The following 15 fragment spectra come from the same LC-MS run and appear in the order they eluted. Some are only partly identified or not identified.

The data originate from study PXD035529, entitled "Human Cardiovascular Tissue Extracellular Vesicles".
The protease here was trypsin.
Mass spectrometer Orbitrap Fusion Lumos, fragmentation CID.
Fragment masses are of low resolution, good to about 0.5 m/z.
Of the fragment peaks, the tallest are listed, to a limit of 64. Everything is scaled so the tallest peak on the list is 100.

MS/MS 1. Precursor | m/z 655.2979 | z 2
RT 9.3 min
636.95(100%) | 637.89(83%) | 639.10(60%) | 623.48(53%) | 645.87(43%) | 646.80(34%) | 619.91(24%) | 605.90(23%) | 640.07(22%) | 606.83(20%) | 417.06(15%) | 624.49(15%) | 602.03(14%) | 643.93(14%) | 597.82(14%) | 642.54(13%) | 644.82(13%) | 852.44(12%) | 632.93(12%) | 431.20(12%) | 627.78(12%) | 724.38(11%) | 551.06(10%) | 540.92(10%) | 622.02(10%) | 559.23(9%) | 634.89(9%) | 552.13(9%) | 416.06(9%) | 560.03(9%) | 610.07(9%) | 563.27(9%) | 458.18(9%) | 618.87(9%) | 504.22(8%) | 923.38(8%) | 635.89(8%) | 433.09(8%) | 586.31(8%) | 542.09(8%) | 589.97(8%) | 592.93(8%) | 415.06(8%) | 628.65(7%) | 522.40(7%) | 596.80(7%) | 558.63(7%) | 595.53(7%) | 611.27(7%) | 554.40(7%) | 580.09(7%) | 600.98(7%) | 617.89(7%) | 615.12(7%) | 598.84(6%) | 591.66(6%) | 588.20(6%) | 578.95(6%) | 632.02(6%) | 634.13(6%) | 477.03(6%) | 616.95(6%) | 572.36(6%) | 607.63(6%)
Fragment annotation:
504.22,y4
724.38,y6
852.44,y7
923.38,y8
619.91,y11^2
458.18,b5
586.31,b6
645.87,prec-H2O^2
Best hit: APM[+15.9949]AAQGM[+31.9898]VETR
Assignment confidence: very weak
Close rivals: AP[+15.9949]MAAQGM[+31.9898]VETR - very weak

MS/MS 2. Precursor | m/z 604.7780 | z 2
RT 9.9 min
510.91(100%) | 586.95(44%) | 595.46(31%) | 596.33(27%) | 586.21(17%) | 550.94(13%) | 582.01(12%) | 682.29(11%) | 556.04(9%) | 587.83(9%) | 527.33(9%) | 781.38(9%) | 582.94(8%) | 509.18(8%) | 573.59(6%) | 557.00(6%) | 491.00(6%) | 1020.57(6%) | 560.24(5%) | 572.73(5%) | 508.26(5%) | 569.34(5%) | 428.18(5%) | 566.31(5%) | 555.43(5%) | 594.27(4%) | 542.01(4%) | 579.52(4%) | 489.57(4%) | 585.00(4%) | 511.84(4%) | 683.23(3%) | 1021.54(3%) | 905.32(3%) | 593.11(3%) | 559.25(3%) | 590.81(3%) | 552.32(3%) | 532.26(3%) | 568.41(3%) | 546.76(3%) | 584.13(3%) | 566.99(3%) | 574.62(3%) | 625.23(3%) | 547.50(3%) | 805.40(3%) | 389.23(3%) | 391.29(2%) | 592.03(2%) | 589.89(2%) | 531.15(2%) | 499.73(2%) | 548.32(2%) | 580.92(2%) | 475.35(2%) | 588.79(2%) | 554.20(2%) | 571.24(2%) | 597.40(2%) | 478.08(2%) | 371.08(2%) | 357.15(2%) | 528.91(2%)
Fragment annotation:
554.20,y4
625.23,y5
682.29,y6
781.38,y7
1020.57,y10
510.91,y10^2
357.15,b4
428.18,b5
527.33,b6
566.31,b7-H2O
595.46,prec-H2O^2
683.23,y6 iso1
1021.54,y10 iso1
Best hit: STPAAVGAM[+31.9898]EDK
Assignment confidence: strong
Molecular formula: C48H81N13O21S | Theoretical neutral mass: 1207.5391 Da | Mass error: +2.0 ppm | From protein: Testin (TES, Q9UGI8) | Species: Homo sapiens | Order taken from the database: S1-T2, P3-A4, M9-K12

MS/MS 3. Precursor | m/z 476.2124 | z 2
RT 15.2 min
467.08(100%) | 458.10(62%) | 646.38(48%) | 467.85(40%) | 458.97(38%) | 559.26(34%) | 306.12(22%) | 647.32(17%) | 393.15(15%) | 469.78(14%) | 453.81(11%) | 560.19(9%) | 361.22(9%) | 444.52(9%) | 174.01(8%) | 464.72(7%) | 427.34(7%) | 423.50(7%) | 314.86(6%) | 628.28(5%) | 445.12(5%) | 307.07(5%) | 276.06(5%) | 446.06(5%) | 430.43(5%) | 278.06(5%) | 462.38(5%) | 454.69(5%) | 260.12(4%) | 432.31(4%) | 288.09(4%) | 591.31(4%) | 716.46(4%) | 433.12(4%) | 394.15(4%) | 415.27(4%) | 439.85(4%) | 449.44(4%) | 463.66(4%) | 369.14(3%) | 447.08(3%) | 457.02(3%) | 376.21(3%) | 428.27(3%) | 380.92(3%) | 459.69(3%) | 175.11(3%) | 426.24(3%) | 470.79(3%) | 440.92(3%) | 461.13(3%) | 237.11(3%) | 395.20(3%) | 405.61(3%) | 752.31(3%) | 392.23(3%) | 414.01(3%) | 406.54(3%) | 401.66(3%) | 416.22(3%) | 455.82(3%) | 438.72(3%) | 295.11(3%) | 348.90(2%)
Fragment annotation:
175.11,y1
361.22,y3
559.26,y5
646.38,y6
306.12,b2
393.15,b3
591.31,b5
628.28,y6-H2O
288.09,b2-H2O
278.06,a2
467.08,prec-H2O^2
394.15,b3 iso1
560.19,y5 iso1
647.32,y6 iso1
Best hit: SW[+31.9898]SPTGER
Assignment confidence: strong
Molecular formula: C39H58N12O16 | Theoretical neutral mass: 950.4094 Da | Mass error: +0.9 ppm | From protein: Hematopoietic progenitor cell antigen CD34 (CD34, P28906) | Species: Homo sapiens | Order taken from the database: S1-W2, P4-T5, G6-E7

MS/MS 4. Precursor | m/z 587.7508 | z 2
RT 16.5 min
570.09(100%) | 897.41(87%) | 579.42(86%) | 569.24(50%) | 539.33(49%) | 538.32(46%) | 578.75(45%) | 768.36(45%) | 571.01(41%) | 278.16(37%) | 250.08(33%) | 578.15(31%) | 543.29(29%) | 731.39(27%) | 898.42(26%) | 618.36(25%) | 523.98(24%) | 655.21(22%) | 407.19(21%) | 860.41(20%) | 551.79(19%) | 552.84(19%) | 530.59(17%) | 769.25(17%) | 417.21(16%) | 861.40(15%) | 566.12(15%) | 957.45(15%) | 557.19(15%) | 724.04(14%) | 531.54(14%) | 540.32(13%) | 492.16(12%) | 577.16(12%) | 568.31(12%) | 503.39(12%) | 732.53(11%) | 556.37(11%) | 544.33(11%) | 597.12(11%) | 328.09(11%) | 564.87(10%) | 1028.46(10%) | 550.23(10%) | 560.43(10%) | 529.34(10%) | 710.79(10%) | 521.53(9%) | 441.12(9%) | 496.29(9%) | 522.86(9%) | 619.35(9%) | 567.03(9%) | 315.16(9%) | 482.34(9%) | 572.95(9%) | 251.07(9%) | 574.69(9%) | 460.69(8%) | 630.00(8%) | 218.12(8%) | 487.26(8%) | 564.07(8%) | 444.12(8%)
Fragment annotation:
492.16,y4
655.21,y5
768.36,y6
897.41,y7
278.16,b2
407.19,b3
1028.46,b8
250.08,a2
578.75,prec-H2O^2
769.25,y6 iso1
898.42,y7 iso1
Best hit: NYELM[+31.9898]ESEK
Assignment confidence: strong
Molecular formula: C48H75N11O21S | Theoretical neutral mass: 1173.4860 Da | Mass error: +0.9 ppm | From protein: Erlin-2 (ERLIN2, O94905) | Species: Homo sapiens | Order taken from the database: N1-Y2, E6-E8

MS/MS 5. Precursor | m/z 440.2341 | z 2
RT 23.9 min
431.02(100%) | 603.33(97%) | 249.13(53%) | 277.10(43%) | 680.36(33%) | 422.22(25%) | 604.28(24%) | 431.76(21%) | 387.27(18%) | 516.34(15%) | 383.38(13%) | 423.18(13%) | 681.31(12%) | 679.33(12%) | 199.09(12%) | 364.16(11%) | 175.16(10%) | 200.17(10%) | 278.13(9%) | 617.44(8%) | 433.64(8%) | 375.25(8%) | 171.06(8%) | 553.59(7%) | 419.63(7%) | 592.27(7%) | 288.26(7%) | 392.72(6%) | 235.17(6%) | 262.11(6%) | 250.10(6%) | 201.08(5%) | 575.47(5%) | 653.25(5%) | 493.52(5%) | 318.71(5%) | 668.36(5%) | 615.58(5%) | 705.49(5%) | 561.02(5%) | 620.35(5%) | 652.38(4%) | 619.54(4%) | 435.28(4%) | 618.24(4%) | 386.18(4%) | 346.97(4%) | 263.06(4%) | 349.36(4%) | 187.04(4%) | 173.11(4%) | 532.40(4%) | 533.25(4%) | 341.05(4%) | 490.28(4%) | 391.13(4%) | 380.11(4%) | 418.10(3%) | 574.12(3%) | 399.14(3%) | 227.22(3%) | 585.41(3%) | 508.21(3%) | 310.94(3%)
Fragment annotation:
175.16,y1
288.26,y2
387.27,y3
516.34,y4
603.33,y5
277.10,b2
364.16,b3
592.27,b5
705.49,b6
585.41,y5-H2O
249.13,a2
431.02,prec-H2O^2
604.28,y5 iso1
Best hit: M[+31.9898]LSEVLR
Assignment confidence: strong
Molecular formula: C36H66N10O13S | Theoretical neutral mass: 878.4532 Da | Mass error: +0.6 ppm | From protein: Platelet endothelial cell adhesion molecule (PECAM1, P16284) | Species: Homo sapiens | Order taken from the database: M1-L2

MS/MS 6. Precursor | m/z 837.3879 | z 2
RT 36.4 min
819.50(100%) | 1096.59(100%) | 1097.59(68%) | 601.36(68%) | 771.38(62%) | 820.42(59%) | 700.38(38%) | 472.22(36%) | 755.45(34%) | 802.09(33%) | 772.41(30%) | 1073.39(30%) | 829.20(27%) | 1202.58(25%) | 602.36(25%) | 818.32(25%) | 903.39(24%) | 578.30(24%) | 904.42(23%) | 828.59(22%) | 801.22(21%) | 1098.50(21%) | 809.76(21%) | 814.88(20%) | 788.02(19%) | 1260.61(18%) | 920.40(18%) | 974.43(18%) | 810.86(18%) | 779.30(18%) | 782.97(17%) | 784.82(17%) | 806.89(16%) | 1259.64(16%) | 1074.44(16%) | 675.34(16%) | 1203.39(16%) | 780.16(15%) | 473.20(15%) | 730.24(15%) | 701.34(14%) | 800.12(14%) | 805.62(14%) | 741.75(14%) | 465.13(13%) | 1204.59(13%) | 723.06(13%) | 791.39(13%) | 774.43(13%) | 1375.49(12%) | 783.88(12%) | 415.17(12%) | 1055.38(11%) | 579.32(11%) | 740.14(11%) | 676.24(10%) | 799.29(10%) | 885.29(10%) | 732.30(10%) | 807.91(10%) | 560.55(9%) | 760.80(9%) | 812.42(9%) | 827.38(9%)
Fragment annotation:
472.22,y5
601.36,y6
700.38,y7
771.38,y8
1096.59,y11
1259.64,y12
578.30,b5
675.34,b6
903.39,b8
974.43,b9
1073.39,b10
1202.58,b11
885.29,b8-H2O
415.17,b4 or y4
828.59,prec-H2O^2
473.20,y5 iso1
579.32,b5 iso1
602.36,y6 iso1
701.34,y7 iso1
772.41,y8 iso1
1074.44,b10 iso1
1097.59,y11 iso1
1203.39,b11 iso1
Best hit: LDADM[+31.9898]PEVAVEGPNGK
Assignment confidence: strong
Molecular formula: C69H112N18O28S | Theoretical neutral mass: 1672.7614 Da | Mass error: -0.1 ppm | From protein: Neuroblast differentiation-associated protein AHNAK (AHNAK, Q09666) | Species: Homo sapiens | Order taken from the database: L1-D4, E7-V8, G12-K16

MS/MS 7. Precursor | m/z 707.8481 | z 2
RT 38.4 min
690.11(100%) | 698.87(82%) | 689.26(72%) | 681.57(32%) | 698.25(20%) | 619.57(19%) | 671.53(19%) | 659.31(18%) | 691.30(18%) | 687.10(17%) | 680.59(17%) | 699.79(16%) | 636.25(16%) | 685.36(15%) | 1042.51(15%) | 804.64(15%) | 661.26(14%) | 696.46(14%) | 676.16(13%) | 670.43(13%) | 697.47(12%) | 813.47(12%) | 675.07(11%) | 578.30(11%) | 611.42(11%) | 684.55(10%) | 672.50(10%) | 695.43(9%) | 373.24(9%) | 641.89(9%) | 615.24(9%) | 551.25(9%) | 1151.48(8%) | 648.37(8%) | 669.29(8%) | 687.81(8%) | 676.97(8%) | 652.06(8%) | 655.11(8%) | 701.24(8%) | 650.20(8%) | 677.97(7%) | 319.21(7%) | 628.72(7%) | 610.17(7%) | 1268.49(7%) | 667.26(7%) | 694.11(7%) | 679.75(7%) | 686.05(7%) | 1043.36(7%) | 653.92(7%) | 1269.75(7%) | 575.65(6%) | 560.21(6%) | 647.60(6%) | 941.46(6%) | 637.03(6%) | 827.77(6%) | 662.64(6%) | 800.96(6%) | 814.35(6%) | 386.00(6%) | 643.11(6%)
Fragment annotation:
813.47,y6
941.46,y7
1042.51,y8
578.30,y9^2
373.24,b4
1268.49,b11
698.87,prec-H2O^2
814.35,y6 iso1
1043.36,y8 iso1
Best hit: TGTLTQNEM[+31.9898]IFK
Assignment confidence: strong
Molecular formula: C60H99N15O22S | Theoretical neutral mass: 1413.6810 Da | Mass error: +0.5 ppm | Order taken from the database: T1-T3, N7-F11

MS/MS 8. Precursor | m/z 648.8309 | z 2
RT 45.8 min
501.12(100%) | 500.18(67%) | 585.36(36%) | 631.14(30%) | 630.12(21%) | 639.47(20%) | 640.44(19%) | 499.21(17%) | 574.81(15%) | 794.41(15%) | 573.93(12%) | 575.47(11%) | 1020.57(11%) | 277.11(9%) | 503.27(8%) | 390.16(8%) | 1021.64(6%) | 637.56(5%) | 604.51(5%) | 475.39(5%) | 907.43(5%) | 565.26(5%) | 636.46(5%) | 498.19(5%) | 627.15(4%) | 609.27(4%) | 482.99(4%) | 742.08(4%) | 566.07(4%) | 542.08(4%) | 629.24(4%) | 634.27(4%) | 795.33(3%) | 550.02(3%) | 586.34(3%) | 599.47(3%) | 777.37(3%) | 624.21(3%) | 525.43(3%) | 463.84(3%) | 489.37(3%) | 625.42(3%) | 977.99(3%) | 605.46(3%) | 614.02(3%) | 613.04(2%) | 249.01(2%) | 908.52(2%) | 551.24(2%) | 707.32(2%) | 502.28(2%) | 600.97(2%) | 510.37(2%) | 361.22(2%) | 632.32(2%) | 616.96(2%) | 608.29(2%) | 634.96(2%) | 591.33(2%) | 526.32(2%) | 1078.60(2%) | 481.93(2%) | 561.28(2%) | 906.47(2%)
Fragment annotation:
489.37,y4
707.32,y6
794.41,y7
907.43,y8
1020.57,y9
277.11,b2
390.16,b3
503.27,b4
777.37,y7-NH3
249.01,a2
795.33,y7 iso1
908.52,y8 iso1
1021.64,y9 iso1
Best hit: LM[+31.9898]LISM[+15.9949]ANDLK
Assignment confidence: strong
Molecular formula: C54H97N13O19S2 | Theoretical neutral mass: 1295.6465 Da | Mass error: +0.6 ppm | From protein: Dehydrogenase/reductase SDR family member 7 (DHRS7, Q9Y394) | Species: Homo sapiens | Order taken from the database: L1-M2, M6-A7, N8-K11

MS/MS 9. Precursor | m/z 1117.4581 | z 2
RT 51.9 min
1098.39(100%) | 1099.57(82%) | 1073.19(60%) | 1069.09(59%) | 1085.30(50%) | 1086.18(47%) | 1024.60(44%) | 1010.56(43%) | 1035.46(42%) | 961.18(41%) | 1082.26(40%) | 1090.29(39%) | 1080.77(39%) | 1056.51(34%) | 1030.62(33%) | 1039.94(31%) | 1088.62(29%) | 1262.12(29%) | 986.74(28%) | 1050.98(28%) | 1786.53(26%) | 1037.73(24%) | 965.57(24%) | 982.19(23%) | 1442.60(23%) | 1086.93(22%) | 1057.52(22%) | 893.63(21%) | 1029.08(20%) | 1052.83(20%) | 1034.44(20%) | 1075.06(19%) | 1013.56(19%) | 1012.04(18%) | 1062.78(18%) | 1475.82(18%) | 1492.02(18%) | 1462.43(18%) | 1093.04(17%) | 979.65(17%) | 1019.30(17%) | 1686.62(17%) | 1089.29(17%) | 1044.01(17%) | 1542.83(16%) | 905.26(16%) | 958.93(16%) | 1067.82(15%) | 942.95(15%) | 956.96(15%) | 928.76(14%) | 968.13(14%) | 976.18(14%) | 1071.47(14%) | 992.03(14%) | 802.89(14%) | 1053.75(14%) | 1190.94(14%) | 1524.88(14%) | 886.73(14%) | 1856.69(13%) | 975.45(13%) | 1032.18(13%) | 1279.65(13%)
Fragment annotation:
1082.26,y18^2
1035.46,b9
1279.65,b11
1442.60,b12
1686.62,b14
1856.69,b16
1010.56,b17^2
Best hit: ATFDEEEGRDEYDEVAM[+31.9898]PV
Assignment confidence: weak

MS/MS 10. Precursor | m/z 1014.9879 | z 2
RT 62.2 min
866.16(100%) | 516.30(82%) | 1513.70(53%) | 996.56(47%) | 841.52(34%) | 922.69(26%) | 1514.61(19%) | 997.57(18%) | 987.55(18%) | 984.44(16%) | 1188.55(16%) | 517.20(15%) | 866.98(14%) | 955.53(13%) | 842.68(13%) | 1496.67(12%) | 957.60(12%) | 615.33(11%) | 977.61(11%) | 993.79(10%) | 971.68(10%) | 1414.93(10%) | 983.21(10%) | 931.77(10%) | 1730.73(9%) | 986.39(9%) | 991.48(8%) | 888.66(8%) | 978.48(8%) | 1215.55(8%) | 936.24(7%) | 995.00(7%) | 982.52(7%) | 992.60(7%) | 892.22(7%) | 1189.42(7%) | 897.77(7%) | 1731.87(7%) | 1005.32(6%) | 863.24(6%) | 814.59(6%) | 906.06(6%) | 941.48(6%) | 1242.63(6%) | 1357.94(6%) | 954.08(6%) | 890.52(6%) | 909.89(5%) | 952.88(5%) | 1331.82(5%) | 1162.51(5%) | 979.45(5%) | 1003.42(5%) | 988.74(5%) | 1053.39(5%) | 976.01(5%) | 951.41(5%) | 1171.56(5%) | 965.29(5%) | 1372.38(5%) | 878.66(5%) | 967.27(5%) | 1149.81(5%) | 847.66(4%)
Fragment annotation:
516.30,y4
615.33,y5
841.52,y7
955.53,y8
1242.63,y11
1730.73,y15
866.16,y15^2
922.69,y16^2
1188.55,b11
1513.70,b14
1171.56,b11-NH3
1496.67,b14-NH3
517.20,y4 iso1
842.68,y7 iso1
1189.42,b11 iso1
1514.61,b14 iso1
1731.87,y15 iso1
Best hit: ANIPIM[+31.9898]DTGENPEVPFPR
Assignment confidence: strong
Molecular formula: C88H137N23O30S | Theoretical neutral mass: 2027.9622 Da | Mass error: -0.5 ppm | From protein: V-type proton ATPase 116 kDa subunit a 1 (ATP6V0A1, Q93050) | Species: Homo sapiens | Order taken from the database: A1-N2, P4-D7, T8-E10, P12-E13, P15-R18

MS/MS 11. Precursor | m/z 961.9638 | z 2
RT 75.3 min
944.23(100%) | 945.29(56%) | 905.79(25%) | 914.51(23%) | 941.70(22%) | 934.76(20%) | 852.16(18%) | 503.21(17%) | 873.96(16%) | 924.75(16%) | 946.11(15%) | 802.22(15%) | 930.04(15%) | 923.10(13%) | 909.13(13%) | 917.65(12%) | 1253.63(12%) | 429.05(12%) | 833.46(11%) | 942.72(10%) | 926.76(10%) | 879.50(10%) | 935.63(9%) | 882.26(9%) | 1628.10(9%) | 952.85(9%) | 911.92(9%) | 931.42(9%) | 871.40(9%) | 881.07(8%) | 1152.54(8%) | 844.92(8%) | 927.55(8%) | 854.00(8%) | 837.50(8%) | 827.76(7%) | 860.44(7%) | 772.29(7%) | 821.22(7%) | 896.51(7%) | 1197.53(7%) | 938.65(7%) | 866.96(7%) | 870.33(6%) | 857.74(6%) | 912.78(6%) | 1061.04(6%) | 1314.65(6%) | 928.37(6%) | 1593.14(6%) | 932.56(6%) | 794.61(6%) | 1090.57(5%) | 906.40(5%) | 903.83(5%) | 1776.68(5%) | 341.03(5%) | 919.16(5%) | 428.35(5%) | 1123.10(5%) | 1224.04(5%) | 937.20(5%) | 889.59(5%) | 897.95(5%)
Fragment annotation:
870.33,y7
1090.57,y9
1253.63,y10
905.79,y15^2
428.35,b4
833.46,b7
1152.54,b10
1776.68,b15
896.51,y15-H2O^2
952.85,prec-H2O^2
Best hit: IAQDLEM[+31.9898]YGVNYFSIK
Assignment confidence: weak

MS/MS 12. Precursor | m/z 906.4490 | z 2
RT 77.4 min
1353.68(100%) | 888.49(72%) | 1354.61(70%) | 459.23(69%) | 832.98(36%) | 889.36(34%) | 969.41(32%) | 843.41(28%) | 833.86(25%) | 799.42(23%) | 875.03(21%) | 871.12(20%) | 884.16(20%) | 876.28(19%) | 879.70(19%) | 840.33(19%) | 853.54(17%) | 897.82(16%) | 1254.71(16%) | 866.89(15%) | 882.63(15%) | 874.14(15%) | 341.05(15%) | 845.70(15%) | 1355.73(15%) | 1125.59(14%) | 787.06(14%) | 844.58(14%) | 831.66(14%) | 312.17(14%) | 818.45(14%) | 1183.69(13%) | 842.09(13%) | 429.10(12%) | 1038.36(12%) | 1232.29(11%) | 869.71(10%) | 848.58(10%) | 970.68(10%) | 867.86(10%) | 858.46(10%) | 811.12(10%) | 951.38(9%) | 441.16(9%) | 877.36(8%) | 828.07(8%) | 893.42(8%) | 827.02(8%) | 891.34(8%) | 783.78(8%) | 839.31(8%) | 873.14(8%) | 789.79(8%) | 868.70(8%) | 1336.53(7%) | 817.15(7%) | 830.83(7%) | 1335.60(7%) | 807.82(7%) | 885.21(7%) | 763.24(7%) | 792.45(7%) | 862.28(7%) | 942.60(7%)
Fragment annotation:
459.23,y4
843.41,y8
942.60,y9
1183.69,y12
969.41,b10
1125.59,b12
1254.71,b13
1353.68,b14
441.16,y4-H2O
1335.60,b14-H2O
844.58,y8 iso1
1354.61,b14 iso1
Best hit: LEGDLTGPSVGVEVPDVE
Assignment confidence: strong
Molecular formula: C78H126N18O31 | Theoretical neutral mass: 1810.8836 Da | Mass error: -0.1 ppm | From protein: Neuroblast differentiation-associated protein AHNAK (AHNAK, Q09666) | Species: Homo sapiens | Order taken from the database: L1-T6, G7-S9, G11-V12, P15-E18

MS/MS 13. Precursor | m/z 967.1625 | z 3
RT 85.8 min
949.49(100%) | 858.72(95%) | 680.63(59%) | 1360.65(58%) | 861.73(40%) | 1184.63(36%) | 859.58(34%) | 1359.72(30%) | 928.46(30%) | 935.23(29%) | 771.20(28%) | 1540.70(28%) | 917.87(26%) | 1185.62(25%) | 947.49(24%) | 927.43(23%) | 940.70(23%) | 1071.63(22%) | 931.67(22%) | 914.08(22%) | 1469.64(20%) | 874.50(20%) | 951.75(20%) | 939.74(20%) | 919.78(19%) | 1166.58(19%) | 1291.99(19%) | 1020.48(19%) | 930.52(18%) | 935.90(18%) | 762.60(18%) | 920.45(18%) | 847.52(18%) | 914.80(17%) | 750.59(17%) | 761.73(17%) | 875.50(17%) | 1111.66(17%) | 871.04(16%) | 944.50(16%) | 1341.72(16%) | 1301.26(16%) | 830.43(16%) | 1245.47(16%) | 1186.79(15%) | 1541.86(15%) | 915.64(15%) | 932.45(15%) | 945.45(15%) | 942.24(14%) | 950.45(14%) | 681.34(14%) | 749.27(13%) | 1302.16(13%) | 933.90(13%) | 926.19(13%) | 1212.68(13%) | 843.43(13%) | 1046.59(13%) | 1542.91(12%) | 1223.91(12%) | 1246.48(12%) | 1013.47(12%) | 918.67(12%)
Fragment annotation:
874.50,y8
1046.59,y10
1359.72,y13
680.63,y13^2
858.72,y18^2
1301.26,y26^2
1071.63,b10
1184.63,b11
1469.64,b15
1540.70,b16
771.20,b16^2
1013.47,b21^2
1341.72,y13-H2O
843.43,b8-H2O
1166.58,b11-H2O
927.43,b19^2 or y9-H2O
1185.62,b11 iso1
1541.86,b16 iso1
Best hit: GQILTM[+31.9898]ANPIIGNGGAPDTTALDELGLSK
Assignment confidence: very weak

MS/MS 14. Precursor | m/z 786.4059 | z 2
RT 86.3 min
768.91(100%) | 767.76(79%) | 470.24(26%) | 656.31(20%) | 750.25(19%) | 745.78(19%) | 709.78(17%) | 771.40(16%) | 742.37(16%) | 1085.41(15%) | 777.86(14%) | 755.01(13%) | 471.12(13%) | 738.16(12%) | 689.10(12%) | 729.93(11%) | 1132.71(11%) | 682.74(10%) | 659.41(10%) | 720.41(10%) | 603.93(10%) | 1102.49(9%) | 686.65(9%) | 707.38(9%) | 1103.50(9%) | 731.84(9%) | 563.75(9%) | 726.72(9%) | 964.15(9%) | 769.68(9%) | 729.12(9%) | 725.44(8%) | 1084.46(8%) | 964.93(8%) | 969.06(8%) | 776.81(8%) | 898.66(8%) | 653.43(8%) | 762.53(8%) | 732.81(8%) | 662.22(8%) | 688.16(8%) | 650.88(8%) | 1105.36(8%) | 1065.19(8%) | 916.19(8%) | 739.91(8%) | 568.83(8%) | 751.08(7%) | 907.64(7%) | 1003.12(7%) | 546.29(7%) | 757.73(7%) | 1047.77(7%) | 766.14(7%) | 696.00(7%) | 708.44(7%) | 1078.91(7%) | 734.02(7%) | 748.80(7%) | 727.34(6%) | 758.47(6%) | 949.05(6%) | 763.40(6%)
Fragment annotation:
470.24,y4
656.31,y6
898.66,y8
1132.71,y10
916.19,b7
1102.49,b9
1084.46,b9-H2O
Best hit: M[+31.9898]FESFIESVPLLK
Assignment confidence: very weak

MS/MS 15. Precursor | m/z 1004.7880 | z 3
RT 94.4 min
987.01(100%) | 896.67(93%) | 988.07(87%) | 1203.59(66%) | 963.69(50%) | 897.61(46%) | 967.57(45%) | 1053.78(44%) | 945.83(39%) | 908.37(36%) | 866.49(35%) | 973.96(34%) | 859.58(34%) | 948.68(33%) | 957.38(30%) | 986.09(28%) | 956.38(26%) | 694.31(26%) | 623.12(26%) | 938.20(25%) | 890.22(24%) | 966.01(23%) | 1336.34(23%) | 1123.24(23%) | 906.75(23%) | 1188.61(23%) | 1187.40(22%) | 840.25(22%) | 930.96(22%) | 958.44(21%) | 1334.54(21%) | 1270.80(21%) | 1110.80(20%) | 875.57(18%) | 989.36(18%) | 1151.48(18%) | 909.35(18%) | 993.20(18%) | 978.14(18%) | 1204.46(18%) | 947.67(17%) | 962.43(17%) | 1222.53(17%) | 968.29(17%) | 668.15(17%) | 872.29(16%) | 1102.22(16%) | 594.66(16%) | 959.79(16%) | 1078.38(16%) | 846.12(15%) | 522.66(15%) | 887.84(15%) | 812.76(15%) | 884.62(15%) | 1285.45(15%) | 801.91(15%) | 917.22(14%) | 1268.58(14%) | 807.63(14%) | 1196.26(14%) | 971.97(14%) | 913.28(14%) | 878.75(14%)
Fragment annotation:
866.49,y8
1187.40,y11
1334.54,y12
846.12,y15^2
896.67,y16^2
945.83,y17^2
1268.58,y23^2
908.37,b8
1203.59,b11-H2O
694.31,y6 or b6
909.35,b8 iso1
1204.46,b11-H2O iso1
Best hit: YDQATDTILTVTENIFSSM[+15.9949]GDAGEM[+31.9898]VR
Assignment confidence: very weak